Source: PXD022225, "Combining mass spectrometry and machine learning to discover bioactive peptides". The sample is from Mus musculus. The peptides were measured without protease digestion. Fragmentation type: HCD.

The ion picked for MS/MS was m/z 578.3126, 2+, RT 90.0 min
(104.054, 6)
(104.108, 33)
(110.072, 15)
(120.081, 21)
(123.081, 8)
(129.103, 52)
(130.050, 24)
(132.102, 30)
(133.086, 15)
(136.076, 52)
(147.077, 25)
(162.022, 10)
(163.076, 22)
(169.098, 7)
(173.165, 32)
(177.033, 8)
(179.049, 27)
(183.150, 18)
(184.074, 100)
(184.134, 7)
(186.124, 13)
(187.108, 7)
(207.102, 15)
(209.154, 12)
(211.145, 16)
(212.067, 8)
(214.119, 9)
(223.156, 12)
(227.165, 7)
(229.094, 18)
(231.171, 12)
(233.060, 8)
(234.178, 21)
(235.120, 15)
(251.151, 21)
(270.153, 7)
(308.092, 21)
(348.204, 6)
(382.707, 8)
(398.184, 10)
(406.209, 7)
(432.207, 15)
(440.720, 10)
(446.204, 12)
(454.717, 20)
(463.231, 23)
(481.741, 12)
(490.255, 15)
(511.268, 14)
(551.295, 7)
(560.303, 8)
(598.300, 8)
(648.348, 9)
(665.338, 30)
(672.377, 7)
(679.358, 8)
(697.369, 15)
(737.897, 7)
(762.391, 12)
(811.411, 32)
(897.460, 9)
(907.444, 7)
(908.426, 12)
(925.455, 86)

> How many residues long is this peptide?
The peptide is 10 residues long.

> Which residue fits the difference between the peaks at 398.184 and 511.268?
Observed difference: 113.084. Matching residue: leucine or isoleucine (L/I). Residue mass: 113.084.

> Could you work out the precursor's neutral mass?
Evaluating 2 × (m/z − 1.00728) gives 1154.611 Da.

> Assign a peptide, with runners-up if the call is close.
YPHISVNNVL - 99%

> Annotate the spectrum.
Imm-H at 110.072 | y1 at 132.102 | Imm-Y at 136.076 | y2 at 231.171 | int(PHI) at 348.204 | b3 at 398.184 | b7²⁺ at 406.209 | b8-NH3²⁺ at 454.717 | b8²⁺ at 463.231 | b4 at 511.268 | b5 at 598.300 | int(PHISVN) at 648.348 | b6-H2O at 679.358 | b6 at 697.369 | b7 at 811.411 | a8 at 897.460 | b8-H2O at 907.444 | b8-NH3 at 908.426 | b8 at 925.455

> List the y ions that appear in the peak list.
y1 and y2.

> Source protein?
Cathepsin D (Ctsd, P18242), residues 201 to 210 (other genes whose proteins hold it: 1).

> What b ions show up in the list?
b3, b4, b5, b6, b7 and b8.

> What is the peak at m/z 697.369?
At m/z 697.369 the ion is b6, which denotes the first 6 residues (YPHISV), charge 1+.